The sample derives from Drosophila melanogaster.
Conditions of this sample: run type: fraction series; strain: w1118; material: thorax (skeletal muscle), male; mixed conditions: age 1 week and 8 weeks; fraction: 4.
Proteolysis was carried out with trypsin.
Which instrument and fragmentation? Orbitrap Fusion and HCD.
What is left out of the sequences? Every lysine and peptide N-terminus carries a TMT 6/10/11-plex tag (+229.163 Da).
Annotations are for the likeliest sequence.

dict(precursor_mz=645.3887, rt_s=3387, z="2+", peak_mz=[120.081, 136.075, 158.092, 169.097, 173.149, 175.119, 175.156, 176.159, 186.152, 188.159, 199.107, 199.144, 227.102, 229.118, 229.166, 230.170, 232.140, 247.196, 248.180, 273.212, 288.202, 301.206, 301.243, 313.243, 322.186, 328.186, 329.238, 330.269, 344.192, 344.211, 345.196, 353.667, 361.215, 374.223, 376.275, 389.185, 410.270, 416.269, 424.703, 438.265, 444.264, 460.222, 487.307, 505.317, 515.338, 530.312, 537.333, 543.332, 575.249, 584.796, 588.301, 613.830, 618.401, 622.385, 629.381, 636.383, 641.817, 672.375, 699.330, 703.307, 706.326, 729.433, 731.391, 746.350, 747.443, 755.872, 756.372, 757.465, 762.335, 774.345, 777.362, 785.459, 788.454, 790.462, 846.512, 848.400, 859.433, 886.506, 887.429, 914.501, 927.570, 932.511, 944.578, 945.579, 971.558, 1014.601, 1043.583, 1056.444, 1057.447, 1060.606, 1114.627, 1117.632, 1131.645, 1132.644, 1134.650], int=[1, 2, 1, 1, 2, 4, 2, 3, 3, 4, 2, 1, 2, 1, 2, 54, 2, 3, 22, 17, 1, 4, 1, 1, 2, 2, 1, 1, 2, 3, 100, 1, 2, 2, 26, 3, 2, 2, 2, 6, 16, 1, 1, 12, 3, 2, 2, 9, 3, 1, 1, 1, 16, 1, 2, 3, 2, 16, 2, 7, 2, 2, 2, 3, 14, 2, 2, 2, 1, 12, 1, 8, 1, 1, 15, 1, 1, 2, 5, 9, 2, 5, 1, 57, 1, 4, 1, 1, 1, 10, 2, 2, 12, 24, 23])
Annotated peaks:
- 376.275: y1
- 505.317: y2
- 618.401: y3
- 747.443: y4
- 374.223: y4^2
- 846.512: y5
- 945.579: y6
- 345.196: b1
- 444.264: b2
- 543.332: b3
- 672.375: b4
- 785.459: b5
- 914.501: b6
- 487.307: y2-H2O
- 729.433: y4-H2O
- 927.570: y6-H2O
- 416.269: a2
- 515.338: a3
- 757.465: a5
- 886.506: a6
- 636.383: precursor-H2O^2
- 199.144: int VV
- 229.118: int VE
- 328.186: int VVE
- 230.170: cleaved tag
Best candidate: DVVELEK
Estimated confidence: 0.50
Close rivals: DVVEIEK (0.50)
Leucine and isoleucine cannot be told apart here.